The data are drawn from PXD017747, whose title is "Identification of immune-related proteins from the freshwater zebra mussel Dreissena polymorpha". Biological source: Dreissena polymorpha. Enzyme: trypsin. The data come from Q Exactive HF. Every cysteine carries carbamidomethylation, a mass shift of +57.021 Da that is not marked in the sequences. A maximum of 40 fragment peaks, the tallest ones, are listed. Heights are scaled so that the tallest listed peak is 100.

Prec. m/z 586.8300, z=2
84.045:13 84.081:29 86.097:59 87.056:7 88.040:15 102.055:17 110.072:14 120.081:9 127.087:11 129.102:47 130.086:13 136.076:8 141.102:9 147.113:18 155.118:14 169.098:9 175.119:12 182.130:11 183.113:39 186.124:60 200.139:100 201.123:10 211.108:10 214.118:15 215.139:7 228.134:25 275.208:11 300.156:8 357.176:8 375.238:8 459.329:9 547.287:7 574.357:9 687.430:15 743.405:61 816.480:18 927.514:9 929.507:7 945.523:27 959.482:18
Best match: NLEEIDALKK [99%]
Modifications: none; Precursor error: +0.5 ppm; Backbone bonds with an ion: 6 of 9; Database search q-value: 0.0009; Protein match: Elongation factor Tu (DPMN_118685, A0A9D4GGW5); Residues: 442-451; Taxon: Dreissena polymorpha
Assignments: y1 (147.11), y2 (275.21), y4 (459.33), y5 (574.36), y7 (816.48), y8 (945.52), b2 (228.13), b3 (357.18), y1-H2O (129.10), y1-NH3 (130.09), y8-H2O (927.51), b2-NH3 (211.11), a1 (87.06), a2 (200.14), internal IDA (300.16), imm(E-H2O) (84.05), imm(K-NH3) (84.08), imm(L/I) (86.10), imm(D) (88.04), imm(E) (102.06)